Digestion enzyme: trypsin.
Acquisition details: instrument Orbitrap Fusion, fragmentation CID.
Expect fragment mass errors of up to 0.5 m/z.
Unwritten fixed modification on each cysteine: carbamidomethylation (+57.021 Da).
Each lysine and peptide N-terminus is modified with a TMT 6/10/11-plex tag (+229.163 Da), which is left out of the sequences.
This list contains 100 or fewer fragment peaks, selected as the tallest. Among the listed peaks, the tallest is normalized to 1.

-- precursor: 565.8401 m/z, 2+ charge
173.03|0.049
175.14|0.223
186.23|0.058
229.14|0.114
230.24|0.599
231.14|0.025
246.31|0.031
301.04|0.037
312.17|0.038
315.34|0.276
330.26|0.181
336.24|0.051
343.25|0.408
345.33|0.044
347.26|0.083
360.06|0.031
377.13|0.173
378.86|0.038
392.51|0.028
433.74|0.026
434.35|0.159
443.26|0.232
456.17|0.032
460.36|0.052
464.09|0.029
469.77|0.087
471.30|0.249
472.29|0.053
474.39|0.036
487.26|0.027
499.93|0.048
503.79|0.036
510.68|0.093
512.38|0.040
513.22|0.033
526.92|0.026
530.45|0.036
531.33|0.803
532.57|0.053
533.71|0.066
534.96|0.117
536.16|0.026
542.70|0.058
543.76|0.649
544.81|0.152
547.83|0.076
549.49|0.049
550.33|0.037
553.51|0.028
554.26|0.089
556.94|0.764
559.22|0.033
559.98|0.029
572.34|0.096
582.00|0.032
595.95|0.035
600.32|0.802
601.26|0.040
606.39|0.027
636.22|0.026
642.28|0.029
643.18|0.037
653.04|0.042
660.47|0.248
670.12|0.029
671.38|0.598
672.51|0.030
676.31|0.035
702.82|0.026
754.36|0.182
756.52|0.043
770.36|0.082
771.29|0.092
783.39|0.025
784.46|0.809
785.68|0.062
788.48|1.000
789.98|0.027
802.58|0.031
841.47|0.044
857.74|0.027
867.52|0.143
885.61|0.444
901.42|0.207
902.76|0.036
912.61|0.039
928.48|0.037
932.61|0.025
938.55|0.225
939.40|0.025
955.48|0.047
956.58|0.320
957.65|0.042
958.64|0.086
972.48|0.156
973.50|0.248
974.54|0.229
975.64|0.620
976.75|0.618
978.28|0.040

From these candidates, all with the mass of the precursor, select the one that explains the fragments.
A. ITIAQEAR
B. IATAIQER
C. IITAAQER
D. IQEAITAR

Answer: D
The b and y ions that match come to 8 for A, 5 for B, 6 for C and 16 for D.

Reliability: 99%
Peaks accounted for: y1 at 175.14, y2-NH3 at 229.14, y2 at 246.31, a1 at 315.34, y3-NH3 at 330.26, b1 at 343.25, y3 at 347.26, a2 or y4-NH3 at 443.26, y4 at 460.36, b2 at 471.30, b2 M+1 at 472.29, y5 at 531.33, p-H2O²⁺ at 556.94, a3 at 572.34, b3 at 600.32, b3 M+1 at 601.26, y6 at 660.47, b4 at 671.38, b4 M+1 at 672.51, a5 at 756.52, y7-H2O at 770.36, b5 at 784.46, y7 at 788.48, b6-H2O at 867.52, b6 at 885.61, b7-H2O at 938.55, b7-H2O M+1 at 939.40, b7 at 956.58, b7 M+1 at 957.65